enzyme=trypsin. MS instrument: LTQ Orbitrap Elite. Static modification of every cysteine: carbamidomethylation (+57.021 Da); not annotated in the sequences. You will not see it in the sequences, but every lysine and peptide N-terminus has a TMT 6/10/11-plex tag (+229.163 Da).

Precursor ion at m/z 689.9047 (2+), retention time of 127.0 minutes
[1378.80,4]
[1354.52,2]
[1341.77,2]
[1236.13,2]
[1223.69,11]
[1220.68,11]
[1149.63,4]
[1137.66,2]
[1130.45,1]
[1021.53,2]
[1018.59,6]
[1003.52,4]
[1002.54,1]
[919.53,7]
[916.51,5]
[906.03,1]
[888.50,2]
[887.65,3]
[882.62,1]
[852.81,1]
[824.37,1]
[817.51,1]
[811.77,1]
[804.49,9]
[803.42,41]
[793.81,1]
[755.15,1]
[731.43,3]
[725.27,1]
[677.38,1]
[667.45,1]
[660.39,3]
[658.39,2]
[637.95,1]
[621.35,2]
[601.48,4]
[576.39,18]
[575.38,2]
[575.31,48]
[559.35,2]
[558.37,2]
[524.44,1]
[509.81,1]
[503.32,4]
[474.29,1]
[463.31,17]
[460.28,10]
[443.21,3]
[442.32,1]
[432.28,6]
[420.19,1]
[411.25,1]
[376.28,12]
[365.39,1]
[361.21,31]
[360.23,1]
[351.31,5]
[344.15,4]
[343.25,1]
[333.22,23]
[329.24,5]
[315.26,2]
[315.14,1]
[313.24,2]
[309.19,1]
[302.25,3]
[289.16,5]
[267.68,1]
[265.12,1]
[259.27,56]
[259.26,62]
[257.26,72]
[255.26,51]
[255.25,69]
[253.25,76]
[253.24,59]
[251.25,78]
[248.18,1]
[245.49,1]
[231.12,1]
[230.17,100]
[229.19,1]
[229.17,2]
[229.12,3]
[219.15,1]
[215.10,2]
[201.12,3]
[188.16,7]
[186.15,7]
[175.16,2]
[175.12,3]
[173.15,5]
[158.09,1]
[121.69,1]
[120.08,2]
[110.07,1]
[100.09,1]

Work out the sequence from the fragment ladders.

The precursor is at m/z 689.9047, its charge is 2+, and its neutral mass is 1377.795 Da.

y series, read from the C-terminus, beginning at water plus a proton (19.018):
y1 376.28: +357.26 = K(+229.16)
y2 463.31: +87.03 = S
y3 576.39: +113.08 = L/I
y ion 919.53: +343.14 = a gap (residues unknown)
y ion 1018.59: +99.06 = V
Taking the last y ion from MH+ leaves 360.21 = M with the terminal +229.16

b series from the N-terminal end, starting value H+ (1.007):
b1 361.21: +360.20 = M with the terminal +229.16
b2 460.28: +99.07 = V
b3 575.31: +115.03 = D
b5 803.42: +228.11 = possibly D + L/I, or E + V, or M + P (order not shown)
b6 916.51: +113.09 = L/I
How far from the last b ion to MH+ minus water? 444.28 = possibly K(+229.16) + S (order not shown)

Sequence with mass gaps: MVD[228.11]LSK. Read L as L or I.

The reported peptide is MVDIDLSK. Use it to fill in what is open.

- ID: calculated 228.111, observed 228.11
The whole peptide comes to 1377.794 Da, against 1377.795 measured.

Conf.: 0.98
Fragment matches:
mz,ion
376.28,y1
463.31,y2
576.39,y3
919.53,y6
1018.59,y7
361.21,b1
460.28,b2
575.31,b3
803.42,b5
916.51,b6
333.22,a1
432.28,a2
888.50,a6
1378.80,parent
344.15,internal DID
443.21,internal VDID
230.17,intact tag